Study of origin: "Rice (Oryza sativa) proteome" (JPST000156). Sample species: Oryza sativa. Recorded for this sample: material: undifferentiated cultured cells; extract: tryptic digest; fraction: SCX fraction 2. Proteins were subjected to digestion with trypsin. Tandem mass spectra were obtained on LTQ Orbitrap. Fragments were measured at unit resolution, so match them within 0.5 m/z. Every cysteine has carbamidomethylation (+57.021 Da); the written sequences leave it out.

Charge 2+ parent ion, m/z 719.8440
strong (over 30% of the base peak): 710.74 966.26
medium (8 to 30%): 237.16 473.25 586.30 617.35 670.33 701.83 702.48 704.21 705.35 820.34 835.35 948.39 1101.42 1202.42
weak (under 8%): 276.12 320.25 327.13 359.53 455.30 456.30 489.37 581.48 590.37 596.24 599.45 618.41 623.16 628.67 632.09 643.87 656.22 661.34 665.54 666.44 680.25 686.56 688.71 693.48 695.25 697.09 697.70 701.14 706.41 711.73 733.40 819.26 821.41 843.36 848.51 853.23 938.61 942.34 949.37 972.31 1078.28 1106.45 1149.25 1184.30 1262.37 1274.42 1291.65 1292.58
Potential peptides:
  VHTEEQELPNDK [almost certain]
Modified residues: none
Monoisotopic mass: 1437.6736 Da
Share of listed intensity explained: 60%
Cleavages seen: 8 of 11
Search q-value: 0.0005
Neutral mass: 1437.673 Da
What each peak is:
y4 473.25
y5 586.30
y8 972.31
y9 1101.42
y10 1202.42
y11^2 670.33
b2 237.16
b5 596.24
b7 853.23
b8 966.26
b11 1292.58
y4-18 455.30
b3-18 320.25
b7-18 835.35
b8-18 948.39
b11-18 1274.42
prec-18^2 710.74